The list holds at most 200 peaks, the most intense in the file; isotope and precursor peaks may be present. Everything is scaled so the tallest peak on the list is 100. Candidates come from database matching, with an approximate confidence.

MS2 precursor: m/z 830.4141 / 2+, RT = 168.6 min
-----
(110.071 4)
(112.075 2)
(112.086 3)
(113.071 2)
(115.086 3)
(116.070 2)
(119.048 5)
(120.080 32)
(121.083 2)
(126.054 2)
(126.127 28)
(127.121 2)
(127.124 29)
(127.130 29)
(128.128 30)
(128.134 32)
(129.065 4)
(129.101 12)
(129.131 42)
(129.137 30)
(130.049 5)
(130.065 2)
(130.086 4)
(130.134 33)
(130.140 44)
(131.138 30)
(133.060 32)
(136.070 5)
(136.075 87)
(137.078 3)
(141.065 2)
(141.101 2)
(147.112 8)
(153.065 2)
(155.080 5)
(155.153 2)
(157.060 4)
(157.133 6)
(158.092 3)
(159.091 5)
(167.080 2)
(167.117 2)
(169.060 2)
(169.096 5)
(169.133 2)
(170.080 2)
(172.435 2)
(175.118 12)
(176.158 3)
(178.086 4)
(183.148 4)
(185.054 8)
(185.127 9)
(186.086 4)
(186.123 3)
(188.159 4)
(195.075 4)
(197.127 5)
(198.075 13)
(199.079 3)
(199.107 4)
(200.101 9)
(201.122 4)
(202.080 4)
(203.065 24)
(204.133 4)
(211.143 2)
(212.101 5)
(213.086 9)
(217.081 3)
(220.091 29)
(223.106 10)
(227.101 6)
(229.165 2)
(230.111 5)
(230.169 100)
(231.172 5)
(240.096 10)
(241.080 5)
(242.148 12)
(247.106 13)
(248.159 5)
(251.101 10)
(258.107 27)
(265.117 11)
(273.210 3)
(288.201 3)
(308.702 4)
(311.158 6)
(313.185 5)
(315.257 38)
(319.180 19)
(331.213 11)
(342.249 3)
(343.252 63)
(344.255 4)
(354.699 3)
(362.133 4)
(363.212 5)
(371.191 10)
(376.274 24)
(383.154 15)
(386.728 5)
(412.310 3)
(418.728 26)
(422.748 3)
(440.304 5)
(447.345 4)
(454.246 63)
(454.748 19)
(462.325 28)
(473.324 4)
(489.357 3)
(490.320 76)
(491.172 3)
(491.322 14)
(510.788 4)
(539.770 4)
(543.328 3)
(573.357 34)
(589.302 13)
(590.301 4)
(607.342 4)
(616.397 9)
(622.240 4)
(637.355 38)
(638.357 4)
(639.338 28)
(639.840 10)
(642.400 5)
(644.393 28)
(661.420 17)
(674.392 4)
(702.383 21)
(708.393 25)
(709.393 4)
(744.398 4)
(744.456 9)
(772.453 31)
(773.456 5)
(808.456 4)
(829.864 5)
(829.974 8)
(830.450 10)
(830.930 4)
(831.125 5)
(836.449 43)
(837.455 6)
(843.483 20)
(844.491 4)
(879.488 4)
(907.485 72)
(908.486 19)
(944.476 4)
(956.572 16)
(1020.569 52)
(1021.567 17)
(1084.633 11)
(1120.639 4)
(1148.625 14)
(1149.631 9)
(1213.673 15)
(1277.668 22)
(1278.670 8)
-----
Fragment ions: 133.06 (y1 +N) | 220.09 (y2 +S) | 383.15 (y3 +Y) | 343.25 (b1 +[TMT6plex]-L) | 490.32 (b2 +F) | 637.36 (b3 +M[Oxidation]) | 708.39 (b4 +A) | 836.45 (b5 +Q) | 907.49 (b6 +A) | 1020.57 (b7 +L) | 1148.63 (b8 +Q) | 1277.67 (b9 +E) | 202.08 (y2-H2O) | 203.07 (y2-NH3) | 622.24 (y5-H2O) | 573.36 (b3-CH4SO) | 644.39 (b4-CH4SO) | 772.45 (b5-CH4SO) | 843.48 (b6-CH4SO) | 956.57 (b7-CH4SO) | 1084.63 (b8-CH4SO) | 1213.67 (b9-CH4SO) | 315.26 (a1) | 462.33 (a2) | 808.46 (a5) | 879.49 (a6) | 1120.64 (a8) | 157.13 (internal-AL-CO) | 185.13 (internal-AL) | 200.10 (internal-AQ) | 223.11 (internal-YS-CO) | 230.11 (internal-QE-CO) | 240.10 (internal-QE-H2O) | 242.15 (internal-LQ) | 251.10 (internal-YS) | 258.11 (internal-QE) | 313.19 (internal-QAL) | 371.19 (internal-LQE) | 120.08 (immonium F) | 136.08 (immonium Y) | 230.17 (cleaved tag) | 126.13 (tag reporter) | 127.12 (tag reporter) | 127.12 (tag reporter) | 127.13 (tag reporter) | 128.13 (tag reporter) | 128.13 (tag reporter) | 129.13 (tag reporter) | 129.14 (tag reporter) | 130.13 (tag reporter) | 130.14 (tag reporter) | 131.14 (tag reporter) | 121.08 (immonium F isotope) | 137.08 (immonium Y isotope) | 231.17 (cleaved tag isotope) | 344.26 (b1 isotope) | 491.32 (b2 isotope) | 638.36 (b3 isotope) | 709.39 (b4 isotope) | 773.46 (b5-CH4SO isotope) | 837.46 (b5 isotope) | 844.49 (b6-CH4SO isotope) | 908.49 (b6 isotope) | 1021.57 (b7 isotope) | 1149.63 (b8 isotope) | 1278.67 (b9 isotope)
Sequence: [TMT6plex]-LFM[Oxidation]AQALQEYSN - 0.99
Theoretical neutral mass: 1658.8177 Da; Mass error: -2.4 ppm; Explained intensity: 70%; Order not shown by the fragments: none

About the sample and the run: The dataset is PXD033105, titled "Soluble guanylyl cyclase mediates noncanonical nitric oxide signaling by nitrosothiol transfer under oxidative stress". The study covers Mus musculus and Rattus norvegicus. Digestion was done with trypsin. Note that the instrument was Q Exactive HF.